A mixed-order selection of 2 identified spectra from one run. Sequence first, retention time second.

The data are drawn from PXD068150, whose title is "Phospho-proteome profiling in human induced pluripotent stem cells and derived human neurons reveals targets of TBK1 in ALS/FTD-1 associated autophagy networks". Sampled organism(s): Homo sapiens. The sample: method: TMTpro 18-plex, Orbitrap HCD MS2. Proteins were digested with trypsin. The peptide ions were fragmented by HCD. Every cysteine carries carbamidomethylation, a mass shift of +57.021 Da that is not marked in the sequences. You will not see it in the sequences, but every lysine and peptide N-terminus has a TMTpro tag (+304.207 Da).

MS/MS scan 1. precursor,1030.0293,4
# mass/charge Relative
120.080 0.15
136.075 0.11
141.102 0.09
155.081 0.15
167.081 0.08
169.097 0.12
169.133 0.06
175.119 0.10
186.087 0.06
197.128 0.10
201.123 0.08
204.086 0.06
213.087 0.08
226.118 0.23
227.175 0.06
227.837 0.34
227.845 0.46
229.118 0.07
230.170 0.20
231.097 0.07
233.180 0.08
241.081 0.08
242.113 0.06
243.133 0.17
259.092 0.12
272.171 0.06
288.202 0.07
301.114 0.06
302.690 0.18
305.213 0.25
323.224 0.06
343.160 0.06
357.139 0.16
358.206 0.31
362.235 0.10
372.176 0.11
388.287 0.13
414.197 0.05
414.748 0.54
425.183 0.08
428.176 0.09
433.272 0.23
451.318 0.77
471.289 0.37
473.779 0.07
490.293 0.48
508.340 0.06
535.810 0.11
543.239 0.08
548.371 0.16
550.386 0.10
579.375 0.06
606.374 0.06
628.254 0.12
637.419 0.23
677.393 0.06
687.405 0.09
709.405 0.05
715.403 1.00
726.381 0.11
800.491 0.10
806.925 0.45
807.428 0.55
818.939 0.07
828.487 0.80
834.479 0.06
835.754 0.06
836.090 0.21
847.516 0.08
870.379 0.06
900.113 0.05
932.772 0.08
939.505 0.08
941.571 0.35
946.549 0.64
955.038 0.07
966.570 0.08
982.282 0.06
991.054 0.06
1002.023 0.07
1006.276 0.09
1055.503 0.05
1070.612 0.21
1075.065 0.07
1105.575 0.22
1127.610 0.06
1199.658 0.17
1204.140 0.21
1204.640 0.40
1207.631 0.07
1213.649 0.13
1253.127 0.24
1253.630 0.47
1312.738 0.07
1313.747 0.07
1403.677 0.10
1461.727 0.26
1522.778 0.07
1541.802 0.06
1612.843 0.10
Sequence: GAGPQLLEELDNAPGSDAAELELAPART[+79.9663]PPDSVK
P(correct): 99%
Assigned peaks:
mz,ion
715.40,b5
828.49,b6
451.32,y1
946.55,y6
490.29,b3
1253.63,y21^2+i
1204.64,y21-H3PO4^2+i
941.57,b7
305.21,whole tag
1253.13,y21^2
637.42,y3
433.27,b2
226.12,AGP internal
1204.14,y21-H3PO4^2
1070.61,b8
1199.66,b9
357.14,PGSD internal
726.38,y10^2
372.18,LEE internal
800.49,a6
550.39,y2
1612.84,b13
362.24,b1
687.41,a5
428.18,PGSDA internal
939.51,y14^2
473.78,y6^2
1075.07,y17^2
955.04,y15-H3PO4^2
1522.78,y11
1313.75,b10+i
1312.74,b10
343.16,LDN internal
301.11,DNA internal
242.11,PGS internal
677.39,y10-H3PO4^2
835.75,y21^3
1541.80,b12
414.20,LDNA internal
RT: 200.7 min

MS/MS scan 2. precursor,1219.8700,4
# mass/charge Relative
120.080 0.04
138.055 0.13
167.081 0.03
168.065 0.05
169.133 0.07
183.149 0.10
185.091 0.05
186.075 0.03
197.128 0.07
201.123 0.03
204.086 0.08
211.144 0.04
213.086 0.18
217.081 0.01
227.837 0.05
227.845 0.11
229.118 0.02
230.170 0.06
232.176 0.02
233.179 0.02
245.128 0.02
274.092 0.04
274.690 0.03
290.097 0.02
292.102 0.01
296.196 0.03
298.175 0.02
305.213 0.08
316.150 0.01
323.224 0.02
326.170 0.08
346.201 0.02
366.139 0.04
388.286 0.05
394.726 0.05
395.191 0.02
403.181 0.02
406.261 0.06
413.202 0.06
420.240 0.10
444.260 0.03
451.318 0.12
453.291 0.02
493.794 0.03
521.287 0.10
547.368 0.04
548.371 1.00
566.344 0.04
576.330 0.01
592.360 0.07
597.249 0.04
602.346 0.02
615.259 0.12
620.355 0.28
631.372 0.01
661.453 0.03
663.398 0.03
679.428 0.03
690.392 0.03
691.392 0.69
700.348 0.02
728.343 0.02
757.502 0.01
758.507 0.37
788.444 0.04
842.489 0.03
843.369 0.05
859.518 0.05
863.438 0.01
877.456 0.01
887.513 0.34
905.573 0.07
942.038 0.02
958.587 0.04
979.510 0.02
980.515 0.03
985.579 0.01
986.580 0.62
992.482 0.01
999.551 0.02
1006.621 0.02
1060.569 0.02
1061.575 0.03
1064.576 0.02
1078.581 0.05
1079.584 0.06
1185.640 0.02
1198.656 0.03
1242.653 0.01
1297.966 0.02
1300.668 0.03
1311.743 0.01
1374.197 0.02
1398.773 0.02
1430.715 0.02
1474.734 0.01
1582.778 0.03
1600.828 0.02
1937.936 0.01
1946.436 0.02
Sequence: DTVAPVVPDLSSDIDTSNFDDLEEDKGEEETFPIPK
P(correct): 99%
Assigned peaks:
mz,ion
548.37,y2
691.39,b4
986.58,b7
758.51,y4
887.51,b6
620.36,b3
213.09,PD internal
451.32,y1
615.26,PDLSSD internal
183.15,PI-CO internal
521.29,b2
420.24,b1
305.21,whole tag
326.17,PDL internal
197.13,PV internal
592.36,a3
905.57,y5
169.13,PV-CO internal
413.20,PDLS internal
859.52,a6
185.09,PD-CO internal
211.14,PI internal
788.44,b5
120.08,immonium F
958.59,a7
661.45,y3
296.20,PVV internal
1198.66,b9
274.69,y2^2
663.40,a4
201.12,TV internal
229.12,DL internal
602.35,b3-H2O
1600.83,b13
1006.62,y6
453.29,y5^2
403.18,DLSS internal
290.10,SSD internal
999.55,y12^2
942.04,y11^2
245.13,FP internal
1430.72,y19^2
1398.77,b11
1242.65,y16^2
1311.74,b10
217.08,DT internal
316.15,DLS internal
RT: 210.4 min